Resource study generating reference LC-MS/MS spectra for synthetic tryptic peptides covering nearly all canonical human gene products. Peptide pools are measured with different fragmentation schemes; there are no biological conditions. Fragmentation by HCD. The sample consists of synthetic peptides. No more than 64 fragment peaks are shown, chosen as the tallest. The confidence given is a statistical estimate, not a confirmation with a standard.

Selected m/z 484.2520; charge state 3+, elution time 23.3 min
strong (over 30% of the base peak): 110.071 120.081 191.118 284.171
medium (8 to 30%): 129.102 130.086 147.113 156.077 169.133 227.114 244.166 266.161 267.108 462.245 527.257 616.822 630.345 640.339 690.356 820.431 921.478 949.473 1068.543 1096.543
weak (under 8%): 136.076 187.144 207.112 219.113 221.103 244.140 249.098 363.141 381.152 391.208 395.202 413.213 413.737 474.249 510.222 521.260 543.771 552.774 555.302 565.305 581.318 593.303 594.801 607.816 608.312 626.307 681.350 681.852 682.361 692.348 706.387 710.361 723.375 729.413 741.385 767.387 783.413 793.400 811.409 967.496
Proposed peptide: AFSRFTTLNEHK (confidence 0.99)
Modified residues: none
Chemical formula: C65H99N19O19
Calculated monoisotopic mass: 1449.7365 Da
Neutral mass: 1449.734 Da
Residues whose order the peaks leave open: S3-R4, F5-T6
Peak annotations:
immonium F: 120.081
immonium H: 110.071
a2: 191.118
y2: 284.171
y2-H2O: 266.161
y4: 527.257
y10++: 616.822
y1-H2O: 129.102
y1: 147.113
internal-EH: 267.108
y5: 640.339
y11++: 690.356
y1-NH3: 130.086
b4: 462.245
internal-NEH: 381.152
internal-EH-H2O: 249.098
y6: 741.385
b7-H2O: 793.400
b7: 811.409
y3-H2O: 395.202
b2: 219.113
y10-NH3++: 608.312
a7: 783.413
internal-FSR: 391.208
y3: 413.213
internal-NEH-H2O: 363.141
y10-H2O++: 607.816
b6: 710.361
b6-H2O: 692.348
y6-H2O: 723.375
internal-SR: 244.140
y11-H2O++ isotope: 681.852
y11-H2O++: 681.350
y3++: 207.112